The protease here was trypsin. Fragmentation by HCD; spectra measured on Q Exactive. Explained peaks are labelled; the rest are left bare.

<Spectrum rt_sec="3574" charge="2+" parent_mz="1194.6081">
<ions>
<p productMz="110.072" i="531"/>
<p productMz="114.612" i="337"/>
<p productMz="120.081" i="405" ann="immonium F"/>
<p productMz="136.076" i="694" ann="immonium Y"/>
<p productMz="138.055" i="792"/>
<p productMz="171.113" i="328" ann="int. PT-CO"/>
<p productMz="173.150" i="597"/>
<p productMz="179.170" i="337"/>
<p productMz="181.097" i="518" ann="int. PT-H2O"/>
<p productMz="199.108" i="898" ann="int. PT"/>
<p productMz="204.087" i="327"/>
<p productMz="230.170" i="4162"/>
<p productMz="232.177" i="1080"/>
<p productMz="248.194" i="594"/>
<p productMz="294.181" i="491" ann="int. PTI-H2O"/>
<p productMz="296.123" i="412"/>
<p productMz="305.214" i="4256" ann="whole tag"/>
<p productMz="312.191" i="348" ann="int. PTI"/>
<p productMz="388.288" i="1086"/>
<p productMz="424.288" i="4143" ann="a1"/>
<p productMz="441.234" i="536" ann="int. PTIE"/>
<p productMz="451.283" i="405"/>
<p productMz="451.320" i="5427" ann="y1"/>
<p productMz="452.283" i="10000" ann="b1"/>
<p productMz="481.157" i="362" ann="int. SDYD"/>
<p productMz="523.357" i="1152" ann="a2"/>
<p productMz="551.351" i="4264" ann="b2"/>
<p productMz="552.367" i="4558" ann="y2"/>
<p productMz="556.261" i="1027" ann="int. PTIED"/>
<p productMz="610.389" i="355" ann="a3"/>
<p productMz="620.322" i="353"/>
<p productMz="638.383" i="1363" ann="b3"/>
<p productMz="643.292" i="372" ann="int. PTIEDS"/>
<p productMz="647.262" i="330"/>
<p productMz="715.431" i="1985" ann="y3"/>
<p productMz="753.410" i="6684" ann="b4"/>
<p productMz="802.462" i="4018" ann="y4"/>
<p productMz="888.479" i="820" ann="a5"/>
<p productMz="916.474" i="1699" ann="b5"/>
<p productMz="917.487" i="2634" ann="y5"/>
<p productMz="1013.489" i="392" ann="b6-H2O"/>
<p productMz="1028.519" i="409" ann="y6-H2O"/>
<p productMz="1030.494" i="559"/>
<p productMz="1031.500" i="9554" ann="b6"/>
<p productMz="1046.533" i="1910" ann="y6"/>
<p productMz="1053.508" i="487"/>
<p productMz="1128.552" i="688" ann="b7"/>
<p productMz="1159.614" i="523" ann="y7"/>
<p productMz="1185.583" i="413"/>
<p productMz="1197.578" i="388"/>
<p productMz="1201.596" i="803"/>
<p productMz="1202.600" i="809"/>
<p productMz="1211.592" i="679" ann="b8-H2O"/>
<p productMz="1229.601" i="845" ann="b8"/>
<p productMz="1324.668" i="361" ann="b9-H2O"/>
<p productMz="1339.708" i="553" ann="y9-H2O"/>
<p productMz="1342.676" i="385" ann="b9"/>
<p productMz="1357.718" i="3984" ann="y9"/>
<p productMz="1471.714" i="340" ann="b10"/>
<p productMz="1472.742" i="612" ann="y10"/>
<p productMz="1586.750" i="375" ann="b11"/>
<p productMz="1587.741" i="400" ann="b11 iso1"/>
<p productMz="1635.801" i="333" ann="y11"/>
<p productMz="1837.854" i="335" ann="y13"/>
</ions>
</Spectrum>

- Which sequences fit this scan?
  [TMTpro]-FVSDYDPTIEDSYTK[TMTpro] (almost certain)

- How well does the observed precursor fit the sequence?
  Calculated m/z: 1194.6088; error: -0.6 ppm.

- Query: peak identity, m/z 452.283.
  The ion b1 accounts for m/z 452.283: the first residue (F), charge 1+.